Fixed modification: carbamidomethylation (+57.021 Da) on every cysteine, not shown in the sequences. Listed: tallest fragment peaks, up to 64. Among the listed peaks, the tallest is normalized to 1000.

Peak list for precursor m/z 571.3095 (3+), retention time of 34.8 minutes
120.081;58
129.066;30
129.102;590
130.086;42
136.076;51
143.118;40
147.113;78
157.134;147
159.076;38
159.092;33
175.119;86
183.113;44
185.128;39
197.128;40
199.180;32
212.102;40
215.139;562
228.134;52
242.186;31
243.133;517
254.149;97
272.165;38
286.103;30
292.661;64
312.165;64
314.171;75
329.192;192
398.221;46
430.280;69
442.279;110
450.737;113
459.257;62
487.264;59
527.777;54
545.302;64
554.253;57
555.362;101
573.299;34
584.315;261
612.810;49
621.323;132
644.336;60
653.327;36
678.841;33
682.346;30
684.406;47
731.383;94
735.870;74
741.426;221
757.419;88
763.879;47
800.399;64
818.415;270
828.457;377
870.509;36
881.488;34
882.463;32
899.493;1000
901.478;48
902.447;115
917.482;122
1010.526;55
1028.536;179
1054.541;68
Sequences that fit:
- LKDSTIHVSFPSAPGR (very high)
Modified residues: none
Chemical formula: C76H122N22O23
Share of listed intensity explained: 23%
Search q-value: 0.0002
Matched peaks: {"Imm-F": 120.081, "y1": 175.119, "b2": 242.186, "y6²⁺": 292.661, "y3-NH3": 312.165, "y3": 329.192, "b7²⁺": 398.221, "y9-NH3²⁺": 450.737, "y5": 487.264, "y10²⁺": 527.777, "y6": 584.315, "y7": 731.383, "y14²⁺": 735.870, "y8-H2O": 800.399, "y8": 818.415, "y9": 917.482, "y10": 1054.541}

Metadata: The peptides come from proteins digested with trypsin. Instrument: Orbitrap Exploris 480, HCD.